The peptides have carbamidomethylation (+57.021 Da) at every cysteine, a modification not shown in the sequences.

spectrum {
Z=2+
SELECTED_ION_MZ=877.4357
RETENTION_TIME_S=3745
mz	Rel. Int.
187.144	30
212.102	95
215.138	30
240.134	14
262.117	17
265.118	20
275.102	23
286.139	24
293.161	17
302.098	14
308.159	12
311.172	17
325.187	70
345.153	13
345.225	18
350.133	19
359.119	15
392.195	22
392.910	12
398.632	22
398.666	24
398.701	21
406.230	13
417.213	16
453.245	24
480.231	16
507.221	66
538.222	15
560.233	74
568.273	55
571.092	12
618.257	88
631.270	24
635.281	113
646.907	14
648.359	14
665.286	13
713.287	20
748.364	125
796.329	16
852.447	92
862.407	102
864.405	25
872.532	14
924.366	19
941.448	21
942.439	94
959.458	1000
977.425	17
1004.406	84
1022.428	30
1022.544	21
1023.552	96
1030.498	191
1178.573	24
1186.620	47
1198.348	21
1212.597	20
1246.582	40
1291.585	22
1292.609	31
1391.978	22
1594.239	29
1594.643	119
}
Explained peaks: y4 (406.23); y6 (648.36); y8 (852.45); y10 (1022.54); b2 (240.13); b3 (311.17); b9 (959.46); b9^2 (480.23); b3-18 (293.16); b9-18 (941.45); internal EYG (350.13)
Putative IDs:
#1 [Gln->pyro-Glu]-QKAEEYGIGFLETSAK, probability 90%
Modifications: cyclisation to pyroglutamate on the N-terminus
Mass error: -0.1 ppm
Matched intensity: 36%
Bond coverage: 7 of 15
Measured neutral mass: 1752.857 Da

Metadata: Species: Schistosoma mansoni. Proteolysis was carried out with trypsin. Acquisition instrument: Q Exactive HF.